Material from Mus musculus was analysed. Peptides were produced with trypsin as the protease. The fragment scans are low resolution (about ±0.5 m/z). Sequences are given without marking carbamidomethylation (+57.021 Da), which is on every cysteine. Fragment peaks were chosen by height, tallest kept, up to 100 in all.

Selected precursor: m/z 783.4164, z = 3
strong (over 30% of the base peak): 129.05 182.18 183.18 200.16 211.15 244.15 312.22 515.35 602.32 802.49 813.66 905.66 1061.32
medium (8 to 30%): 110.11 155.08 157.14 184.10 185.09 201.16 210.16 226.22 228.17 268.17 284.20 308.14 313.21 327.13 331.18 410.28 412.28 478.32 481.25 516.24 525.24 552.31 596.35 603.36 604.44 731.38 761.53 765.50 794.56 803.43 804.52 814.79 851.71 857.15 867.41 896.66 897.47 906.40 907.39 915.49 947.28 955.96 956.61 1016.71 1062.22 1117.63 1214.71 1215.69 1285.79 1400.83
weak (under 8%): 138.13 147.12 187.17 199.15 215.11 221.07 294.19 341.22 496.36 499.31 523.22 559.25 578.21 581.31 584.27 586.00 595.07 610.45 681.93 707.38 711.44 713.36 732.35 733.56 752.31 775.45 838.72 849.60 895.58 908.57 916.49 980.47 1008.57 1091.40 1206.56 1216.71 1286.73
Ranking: {"QVPLTPSPKDAPTTLAESPSSPK": 0.98}
PTMs: none; Formula: C103H170N26O36; Theoretical neutral mass: 2347.2271 Da; Precursor mass error: +0.1 ppm; Intensity explained: 50%; Taxon: Mus musculus; Order taken from the database: Q1-V2, P3-L4, P8-K9, P19-S20
Annotation: y1-H2O 129.05, y1 147.12, a2 200.16, b2-H2O 210.16, b2-NH3 211.15, y2-H2O 226.22, b2 228.17, y2 244.15, b3-NH3 308.14, y3 331.18, a4 410.28, y5 515.35, y5 isotope 516.24, y6-H2O 584.27, y6 602.32, y6 isotope 603.36, y7-H2O 713.36, y7 731.38, y7 isotope 732.35, y8 802.49, y16++ 813.66, y17++ 857.15, y18-H2O++ 896.66, y18++ 905.66, y9 915.49, y9 isotope 916.49, y19++ 955.96, y21++ 1061.32, y11 1117.63, y12 1214.71, y12 isotope 1215.69, y13 1285.79, y13 isotope 1286.73, y14 1400.83